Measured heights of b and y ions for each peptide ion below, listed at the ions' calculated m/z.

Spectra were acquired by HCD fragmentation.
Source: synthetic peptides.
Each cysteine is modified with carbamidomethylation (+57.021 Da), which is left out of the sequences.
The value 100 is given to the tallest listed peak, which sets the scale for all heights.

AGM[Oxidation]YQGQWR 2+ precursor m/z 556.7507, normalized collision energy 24
129.066|2.0 <b2>, 175.119|15.0 <y1>, 276.101|40.0 <b3>, 361.198|27.0 <y2>, 419.204|3.0 <y6++>, 439.165|18.0 <b4>, 489.257|10.0 <y3>, 492.721|51.0 <y7++>, 521.232|23.0 <y8++>, 546.278|100.0 <y4>,
567.223|21.0 <b5>, 624.245|3.0 <b6>, 674.337|58.0 <y5>, 752.303|8.0 <b7>, 837.400|89.0 <y6>, 938.383|4.0 <b8>, 984.436|3.0 <y7>, 1041.457|2.0 <y8>

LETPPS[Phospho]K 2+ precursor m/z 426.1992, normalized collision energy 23
147.113|9.0 <y1>, 243.134|100.0 <b2>, 344.182|23.0 <b3>, 411.164|3.0 <y3>, 508.217|25.0 <y4>, 609.264|58.0 <y5>, 738.307|4.0 <y6>

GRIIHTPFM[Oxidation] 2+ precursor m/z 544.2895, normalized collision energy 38
166.053|90.0 <y1>, 214.130|31.1 <b2>, 289.182|63.3 <b5++>, 313.122|100.0 <y2>, 327.214|26.7 <b3>, 339.706|46.7 <b6++>, 388.232|26.7 <b7++>, 410.174|91.1 <y3>, 440.298|64.5 <b4>, 461.767|10.0 <b8++>,
511.222|14.4 <y4>, 577.357|86.7 <b5>, 678.405|54.4 <b6>, 922.526|8.9 <b8>

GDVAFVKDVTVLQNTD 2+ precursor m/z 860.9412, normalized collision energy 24
235.092|16.0 <y2>, 272.124|12.0 <b3>, 343.161|13.0 <b4>, 349.135|39.0 <y3>, 477.194|39.0 <y4>, 490.230|24.0 <b5>, 566.306|5.0 <b11++>, 589.298|23.0 <b6>, 590.278|72.0 <y5>, 622.848|9.0 <b12++>,
686.877|6.0 <b13++>, 717.393|6.0 <b7>, 743.899|17.0 <b14++>, 790.394|7.0 <y7>, 794.422|52.0 <b15++>, 832.420|16.0 <b8>, 931.488|36.0 <b9>, 1032.536|20.0 <b10>, 1131.604|100.0 <b11>, 1132.584|47.0 <y10>,
1231.653|11.0 <y11>, 1244.688|54.0 <b12>, 1372.747|44.0 <b13>, 1378.721|15.0 <y12>

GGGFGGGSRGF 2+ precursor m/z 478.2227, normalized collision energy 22
115.050|1.0 <b2>, 166.086|11.0 <y1>, 172.072|4.0 <b3>, 223.108|3.0 <y2>, 319.140|19.0 <b4>, 376.162|12.0 <b5>, 379.209|2.0 <y3>, 392.690|22.0 <y8++>, 421.201|11.0 <y9++>, 433.183|4.0 <b6>,
449.712|4.0 <y10++>, 466.241|5.0 <y4>, 523.262|12.0 <y5>, 580.284|33.0 <y6>, 637.305|100.0 <y7>, 733.338|3.0 <b9>, 784.374|4.0 <y8>, 841.395|2.0 <y9>

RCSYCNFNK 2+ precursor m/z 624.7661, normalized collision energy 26
147.113|41.0 <y1>, 261.156|69.0 <y2>, 317.139|6.0 <b2>, 364.136|8.0 <b5++>, 404.171|7.0 <b3>, 408.224|20.0 <y3>, 421.158|9.0 <b6++>, 494.692|22.0 <b7++>, 522.267|10.0 <y4>, 551.713|6.0 <b8++>,
567.234|39.0 <b4>, 682.298|7.0 <y5>, 727.265|44.0 <b5>, 841.308|94.0 <b6>, 932.393|3.0 <y7>, 988.376|100.0 <b7>, 1092.424|11.0 <y8>, 1102.419|69.0 <b8>

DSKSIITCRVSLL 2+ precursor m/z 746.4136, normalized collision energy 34
132.102|4.0 <y1>, 203.066|5.0 <b2>, 245.186|5.0 <y2>, 331.161|18.0 <b3>, 418.193|44.0 <b4>, 531.277|23.0 <b5>, 580.808|4.0 <b10++>, 587.388|7.0 <y5>, 624.324|6.0 <b11++>, 644.361|7.0 <b6>,
645.384|11.0 <y11++>, 680.866|3.0 <b12++>, 688.900|6.0 <y12++>, 747.418|21.0 <y6>, 848.466|81.0 <y7>, 961.550|100.0 <y8>, 1061.541|2.0 <b9>, 1074.634|48.0 <y9>, 1160.609|1.0 <b10>, 1161.666|88.0 <y10>,
1247.641|1.0 <b11>, 1289.761|2.0 <y11>

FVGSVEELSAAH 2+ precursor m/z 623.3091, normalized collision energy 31
156.077|48.0 <y1>, 227.114|16.0 <y2>, 247.144|46.0 <b2>, 298.151|11.0 <y3>, 304.166|11.0 <b3>, 385.183|23.0 <y4>, 391.198|8.0 <b4>, 428.214|2.0 <y8++>, 498.267|16.0 <y5>, 549.775|3.0 <y11++>,
627.310|16.0 <y6>, 756.352|39.0 <y7>, 855.421|18.0 <y8>, 861.435|3.0 <b8>, 942.453|11.0 <y9>, 999.474|100.0 <y10>, 1090.542|1.0 <b11>, 1098.543|4.0 <y11>

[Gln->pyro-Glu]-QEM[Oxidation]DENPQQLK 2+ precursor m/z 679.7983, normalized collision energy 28
147.113|18.0 <y1>, 241.082|2.0 <b2>, 260.197|23.0 <y2>, 388.117|58.0 <b3>, 388.255|14.0 <y3>, 503.144|39.0 <b4>, 516.314|6.0 <y4>, 559.761|5.0 <y9++>, 613.367|100.0 <y5>, 632.187|11.0 <b5>,
727.410|43.0 <y6>, 746.230|6.0 <b6>, 856.452|10.0 <y7>, 971.479|18.0 <y8>, 1099.400|2.0 <b9>, 1212.484|2.0 <b10>

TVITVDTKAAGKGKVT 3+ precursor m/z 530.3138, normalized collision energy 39
120.066|9.0 <y1>, 201.123|100.0 <b2>, 219.134|8.0 <y2>, 314.207|8.0 <b3>, 347.229|3.0 <y3>, 366.224|2.0 <y8++>, 404.250|10.0 <y4>, 415.255|1.0 <b4>, 429.750|3.0 <b8++>, 430.272|5.0 <y9++>,
480.795|15.0 <y10++>, 514.324|7.0 <b5>, 529.298|21.0 <b11++>, 532.345|4.0 <y5>, 538.309|13.0 <y11++>, 587.843|13.0 <y12++>, 589.367|13.0 <y6>, 629.350|5.0 <b6>, 638.367|24.0 <y13++>, 660.404|15.0 <y7>,
685.904|4.0 <b14++>, 694.909|16.0 <y14++>, 730.398|2.0 <b7>, 731.441|26.0 <y8>, 858.493|2.0 <b8>, 859.536|10.0 <y9>, 929.530|2.0 <b9>, 960.584|9.0 <y10>, 1057.589|4.0 <b11>, 1075.611|11.0 <y11>,
1174.679|6.0 <y12>, 1275.727|2.0 <y13>

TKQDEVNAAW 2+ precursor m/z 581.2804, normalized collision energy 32
205.097|100.0 <y1>, 230.150|6.0 <b2>, 276.134|24.0 <y2>, 358.208|3.0 <b3>, 408.198|8.0 <b7++>, 443.717|9.0 <b8++>, 473.235|6.0 <b4>, 602.278|10.0 <b5>, 701.346|16.0 <b6>, 815.389|14.0 <b7>,
886.427|17.0 <b8>, 957.464|24.0 <b9>

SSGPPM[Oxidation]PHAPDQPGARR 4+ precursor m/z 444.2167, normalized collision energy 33
175.071|18.0 <b2>, 175.119|23.0 <y1>, 278.669|7.0 <y5++>, 299.495|2.0 <y8+++>, 323.174|3.0 <y9+++>, 342.699|40.0 <y6++>, 368.860|5.0 <y10+++>, 401.211|10.0 <y11+++>, 448.738|26.0 <y8++>, 450.223|5.0 <y12+++>,
459.279|3.0 <y4>, 482.574|22.0 <y13+++>, 484.257|23.0 <y9++>, 514.925|18.0 <y14+++>, 533.932|3.0 <y15+++>, 552.786|13.0 <y10++>, 556.331|11.0 <y5>, 601.313|100.0 <y11++>, 674.831|6.0 <y12++>, 684.390|21.0 <y6>,
723.357|33.0 <y13++>, 896.470|7.0 <y8>, 967.507|3.0 <y9>